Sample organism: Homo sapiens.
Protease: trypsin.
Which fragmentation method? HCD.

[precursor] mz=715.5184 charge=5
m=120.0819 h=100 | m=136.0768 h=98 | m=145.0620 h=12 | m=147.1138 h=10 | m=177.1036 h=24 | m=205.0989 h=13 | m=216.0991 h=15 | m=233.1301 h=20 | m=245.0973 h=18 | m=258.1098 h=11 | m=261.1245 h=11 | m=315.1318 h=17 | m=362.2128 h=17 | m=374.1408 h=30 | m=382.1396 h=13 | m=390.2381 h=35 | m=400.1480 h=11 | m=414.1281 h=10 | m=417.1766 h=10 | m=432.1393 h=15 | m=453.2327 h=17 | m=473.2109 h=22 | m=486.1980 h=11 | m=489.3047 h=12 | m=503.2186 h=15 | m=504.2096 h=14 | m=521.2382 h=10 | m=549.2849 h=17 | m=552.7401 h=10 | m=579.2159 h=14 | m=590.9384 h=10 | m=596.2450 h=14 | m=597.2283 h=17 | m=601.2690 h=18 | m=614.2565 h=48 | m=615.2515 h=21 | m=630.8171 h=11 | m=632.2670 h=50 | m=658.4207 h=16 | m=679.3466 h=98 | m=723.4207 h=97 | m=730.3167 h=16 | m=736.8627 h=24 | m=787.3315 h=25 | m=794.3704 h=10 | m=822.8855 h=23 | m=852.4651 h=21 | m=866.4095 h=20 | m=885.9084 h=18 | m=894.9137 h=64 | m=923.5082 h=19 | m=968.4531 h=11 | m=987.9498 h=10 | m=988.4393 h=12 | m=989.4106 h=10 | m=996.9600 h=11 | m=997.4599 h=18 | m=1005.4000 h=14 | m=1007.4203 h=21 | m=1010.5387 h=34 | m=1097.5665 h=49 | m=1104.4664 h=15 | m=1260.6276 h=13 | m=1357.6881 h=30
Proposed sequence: QGSGSSQPM[+15.9949]EVQEGYGFGSGDDPYSSAEPHVSGVK 0.99
PTMs: oxidation on M9; Calculated monoisotopic mass: 3572.5274 Da; Precursor mass error: +7.9 ppm; Protein's organism: Homo sapiens; Order taken from the database: Q1-S5, P8-E10, Q12-Y15, P29-H30, S32-V34
Marked peaks: 147.1138 y1; 390.2381 y4; 489.3047 y5; 723.4207 y7; 362.2128 y7^2; 852.4651 y8; 923.5082 y9; 1010.5387 y10; 1097.5665 y11; 549.2849 y11^2; 1260.6276 y12; 630.8171 y12^2; 1357.6881 y13; 679.3466 y13^2; 453.2327 y13^3; 736.8627 y14^2; 794.3704 y15^2; 822.8855 y16^2; 866.4095 y17^2; 894.9137 y18^2; 968.4531 y19^2; 996.9600 y20^2; 417.1766 b5; 504.2096 b6; 632.2670 b7; 1005.4000 b10; 1104.4664 b11; 885.9084 y18-H2O^2; 987.9498 y20-H2O^2; 988.4393 y20-NH3^2; 400.1480 b5-NH3; 486.1980 b6-H2O; 614.2565 b7-H2O; 615.2515 b7-NH3; 145.0620 internal-GS; 177.1036 internal-GF-CO; 205.0989 internal-GF; 216.0991 internal-SQ; 233.1301 internal-PY-CO; 245.0973 internal-PM[+15.9949]; 258.1098 internal-QE; 261.1245 internal-PY; 315.1318 internal-QEG; 374.1408 internal-PM[+15.9949]E; 473.2109 internal-PM[+15.9949]EV; 601.2690 internal-PM[+15.9949]EVQ; 730.3167 internal-PM[+15.9949]EVQE; 120.0819 immonium F; 136.0768 immonium Y; 997.4599 y20^2+i